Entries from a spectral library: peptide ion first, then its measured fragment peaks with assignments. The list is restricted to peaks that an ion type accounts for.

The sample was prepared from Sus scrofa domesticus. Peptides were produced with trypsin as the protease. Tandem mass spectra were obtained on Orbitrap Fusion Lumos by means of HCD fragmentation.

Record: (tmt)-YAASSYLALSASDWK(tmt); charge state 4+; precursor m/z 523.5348
[136.076]=50 (imm. Y)
[157.133]=12 (internal-LA-CO)
[159.091]=37 (imm. W)
[185.128]=11 (internal-LA)
[230.170]=37 (cleaved tag)
[273.168]=17 (y2-NH3^2)
[376.276]=100 (y1)
[393.233]=17 (b1)
[464.270]=28 (b2)
[535.307]=30 (b3)
[562.355]=56 (y2)
[604.329]=15 (b4-H2O)
[622.339]=25 (b4)
[677.381]=15 (y3)
[681.376]=10 (a5)
[691.360]=47 (b5-H2O)
[709.371]=55 (b5)
[764.413]=16 (y4)
[835.450]=7 (y5)
[844.438]=12 (a6)
[854.423]=18 (b6-H2O)
[872.433]=48 (b6)
[922.481]=9 (y6)
[985.516]=12 (b7)
[1056.553]=9 (b8)
Assignment confidence: 99%

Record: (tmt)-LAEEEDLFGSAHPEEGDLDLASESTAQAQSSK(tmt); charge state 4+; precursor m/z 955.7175
[110.071]=17 (imm. H)
[120.081]=10 (imm. F)
[200.102]=12 (internal-AQ)
[217.081]=10 (internal-SE)
[227.102]=11 (internal-PE)
[230.170]=46 (cleaved tag)
[343.254]=18 (b1)
[376.275]=33 (y1)
[414.291]=11 (b2)
[463.307]=43 (y2)
[528.193]=22 (internal-PEEGD)
[543.333]=18 (b3)
[550.339]=65 (y3)
[661.372]=16 (y4-NH3)
[672.376]=19 (b4)
[678.397]=46 (y4)
[749.434]=47 (y5)
[764.877]=13 (b12^2)
[765.378]=13 (b12^2+i)
[801.418]=13 (b5)
[860.467]=10 (y6-NH3)
[877.493]=20 (y6)
[877.923]=11 (b14^2)
[916.445]=100 (b6)
[942.444]=12 (b15^2)
[948.530]=13 (y7)
[1028.469]=30 (b17^2)
[1028.970]=42 (b17^2+i)
[1029.529]=39 (b7)
[1142.524]=55 (b19^2)
[1143.025]=90 (b19^2+i)
[1176.595]=16 (b8)
[1320.650]=15 (b10)
[1373.675]=12 (b11-H2O)
[1391.686]=18 (b11)
[1528.744]=15 (b12)
Assignment confidence: 99%

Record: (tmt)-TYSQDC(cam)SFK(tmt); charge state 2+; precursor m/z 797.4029
[136.075]=6 (imm. Y)
[230.170]=100 (cleaved tag)
[303.223]=14 (a1)
[331.125]=3 (internal-SQD)
[331.218]=22 (b1)
[376.276]=17 (y1)
[466.287]=5 (a2)
[494.282]=9 (b2)
[523.344]=5 (y2)
[553.319]=4 (a3)
[581.314]=4 (b3)
[610.376]=5 (y3)
[770.408]=8 (y4)
[824.400]=11 (b5)
[885.434]=3 (y5)
Assignment confidence: 99%